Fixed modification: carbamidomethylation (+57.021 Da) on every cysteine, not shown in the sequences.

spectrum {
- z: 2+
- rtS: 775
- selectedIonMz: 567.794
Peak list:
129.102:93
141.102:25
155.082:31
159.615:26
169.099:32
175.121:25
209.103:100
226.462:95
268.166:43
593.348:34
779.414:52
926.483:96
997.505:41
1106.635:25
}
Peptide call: HAFGEPIAHR 99%
Molecular formula: C51H75N17O13
Share of listed intensity explained: 48%
Backbone bonds with an ion: 5 of 9
Measured neutral mass: 1133.573 Da
Residues whose order the peaks leave open: G4-E5, P6-H9
Peak labels: 209.103: b2 | 926.483: y8 | 779.414: y7 | 997.505: y9 | 593.348: y5 | 175.121: y1

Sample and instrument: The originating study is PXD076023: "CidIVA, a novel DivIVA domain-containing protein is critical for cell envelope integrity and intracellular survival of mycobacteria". Sample conditions: organism: Mycobacterium smegmatis; material: cell lysate immunoprecipitate; treatment: anti-FLAG pull-down; time: 12 h growth. Digestion enzyme: trypsin. The instrument was orbitrap, and the fragmentation method was HCD.